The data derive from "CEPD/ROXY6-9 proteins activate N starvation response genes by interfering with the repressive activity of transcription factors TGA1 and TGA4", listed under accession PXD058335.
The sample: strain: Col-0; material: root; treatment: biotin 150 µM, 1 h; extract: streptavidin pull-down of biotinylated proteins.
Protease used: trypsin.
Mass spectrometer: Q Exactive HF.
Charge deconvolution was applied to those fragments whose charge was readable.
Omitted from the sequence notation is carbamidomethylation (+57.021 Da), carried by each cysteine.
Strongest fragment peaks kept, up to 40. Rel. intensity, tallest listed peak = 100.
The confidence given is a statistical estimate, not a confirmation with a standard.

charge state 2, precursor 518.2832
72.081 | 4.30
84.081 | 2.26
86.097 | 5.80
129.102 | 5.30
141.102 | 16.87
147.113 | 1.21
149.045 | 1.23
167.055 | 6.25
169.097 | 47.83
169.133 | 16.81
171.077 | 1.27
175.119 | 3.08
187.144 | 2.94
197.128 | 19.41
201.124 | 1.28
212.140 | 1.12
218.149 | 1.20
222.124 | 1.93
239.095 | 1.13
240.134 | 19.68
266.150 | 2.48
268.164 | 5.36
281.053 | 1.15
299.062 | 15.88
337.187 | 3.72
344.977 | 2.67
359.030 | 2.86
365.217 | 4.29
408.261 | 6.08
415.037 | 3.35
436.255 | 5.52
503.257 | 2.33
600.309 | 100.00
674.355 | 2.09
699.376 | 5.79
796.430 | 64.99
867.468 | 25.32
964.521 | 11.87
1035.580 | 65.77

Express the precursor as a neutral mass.
That works out to 1034.552 Da: (m/z − 1.00728) × 2.

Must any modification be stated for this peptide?
The answer is no.

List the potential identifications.
APAPVPSSPGR (prob. 99%)

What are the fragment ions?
{"Imm-V": 72.081, "a(2)": 141.102, "b(2)": 169.097, "internal PV-CO": 169.133, "y(1)": 175.119, "internal PV": 197.128, "a(3)": 212.140, "b(3)-H2O": 222.124, "b(3)": 240.134, "internal PAP": 266.150, "internal APV": 268.164, "b(4)": 337.187, "internal PAPV": 365.217, "a(5)": 408.261, "b(5)": 436.255, "y(5)": 503.257, "y(6)": 600.309, "y(7)": 699.376, "y(8)": 796.430, "y(9)": 867.468, "y(10)": 964.521}

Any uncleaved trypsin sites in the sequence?
No site was missed.

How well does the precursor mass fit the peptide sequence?
Theoretical m/z = 518.2827, thus error = +0.9 ppm.